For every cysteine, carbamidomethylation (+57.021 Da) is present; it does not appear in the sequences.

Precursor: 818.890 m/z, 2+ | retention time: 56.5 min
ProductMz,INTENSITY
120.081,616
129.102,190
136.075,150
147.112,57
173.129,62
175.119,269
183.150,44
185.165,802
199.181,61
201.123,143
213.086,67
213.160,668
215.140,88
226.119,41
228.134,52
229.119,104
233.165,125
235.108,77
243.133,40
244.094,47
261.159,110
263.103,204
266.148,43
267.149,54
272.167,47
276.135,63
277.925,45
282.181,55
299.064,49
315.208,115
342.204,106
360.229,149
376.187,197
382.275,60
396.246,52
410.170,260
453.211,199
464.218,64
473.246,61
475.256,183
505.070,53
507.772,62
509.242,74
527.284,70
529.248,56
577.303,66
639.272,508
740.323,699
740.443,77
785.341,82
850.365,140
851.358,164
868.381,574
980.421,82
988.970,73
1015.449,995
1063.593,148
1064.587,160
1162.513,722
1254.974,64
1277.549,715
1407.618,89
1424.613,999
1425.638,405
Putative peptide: VLFDFFQTGEYDR
Probability correct: 0.99
Lower-ranked matches: none
Monoisotopic mass: 1635.7569 Da
Bonds covered: 9 of 12
Source protein: Threonine synthase (thrC, B0MBY8)
Residues the ladder does not order: V1-L2, G9-E10, Y11-D12
Labelled peaks:
175.119 y1
453.211 y3
639.272 y5
740.323 y6
868.381 y7
1015.449 y8
1162.513 y9
1277.549 y10
1424.613 y11
213.160 b2
360.229 b3
475.256 b4
850.365 y7-H2O
851.358 y7-NH3
185.165 a2
233.165 LF-CO internal
235.108 FD-CO internal
261.159 LF internal
263.103 FD internal
276.135 FQ internal
376.187 LFD internal
410.170 FDF internal
120.081 immonium F
136.075 immonium Y

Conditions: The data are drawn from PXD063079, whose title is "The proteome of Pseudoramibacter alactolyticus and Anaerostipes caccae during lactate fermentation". The study's record names Anaerostipes caccae and Pseudoramibacter alactolyticus. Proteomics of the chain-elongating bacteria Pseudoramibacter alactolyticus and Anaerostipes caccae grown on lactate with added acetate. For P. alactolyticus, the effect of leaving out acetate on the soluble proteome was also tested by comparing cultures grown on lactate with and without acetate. The sample: material: cells; time: mid-exponential phase. Protease: trypsin. The spectra come from Q Exactive, and fragmentation was by HCD.